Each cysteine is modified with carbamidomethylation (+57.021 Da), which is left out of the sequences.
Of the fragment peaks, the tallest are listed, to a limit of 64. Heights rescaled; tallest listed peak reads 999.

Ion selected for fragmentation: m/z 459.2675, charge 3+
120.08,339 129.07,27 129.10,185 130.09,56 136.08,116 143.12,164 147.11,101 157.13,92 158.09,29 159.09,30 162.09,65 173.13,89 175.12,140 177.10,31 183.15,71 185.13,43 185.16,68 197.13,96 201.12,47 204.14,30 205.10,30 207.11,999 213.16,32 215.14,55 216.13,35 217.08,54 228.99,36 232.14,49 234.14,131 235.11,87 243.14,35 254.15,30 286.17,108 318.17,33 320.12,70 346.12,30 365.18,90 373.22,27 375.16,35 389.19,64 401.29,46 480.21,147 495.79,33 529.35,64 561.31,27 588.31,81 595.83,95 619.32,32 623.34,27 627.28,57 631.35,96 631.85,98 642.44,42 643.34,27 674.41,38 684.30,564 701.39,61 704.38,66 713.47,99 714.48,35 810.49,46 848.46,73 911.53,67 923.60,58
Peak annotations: 175.12: y1 +R, 401.29: y3 +LI, 529.35: y4 +Q, 713.47: y6 +AL, 923.60: y8 +PI, 158.09: y1-NH3, 389.19: b4-CH4SO
Candidate peptides:
  M(+15.99)PAHPIALQLIR | probable
Modified residues: oxidation on M1
Formula: C62H106N18O15S
Calculated monoisotopic mass: 1374.7806 Da
Mass error: +0.1 ppm
Explained intensity: 9%
Cleavages seen: 5 of 11
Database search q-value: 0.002
Order taken from the database: M1-H4, P5-I6, A7-L8
Looks chimeric with: SFGFDMSK (2+), giving 147.11: y1, 234.14: y2, 235.11: b2, 365.18: y3, 480.21: y4, 627.28: y5, 684.30: y6

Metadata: The sample: organism: Metallosphaera javensis; material: whole cells; treatment: none (host monoculture). Enzyme used for proteolysis: trypsin. Instrument used: Orbitrap Exploris 480. Fragmentation used: HCD.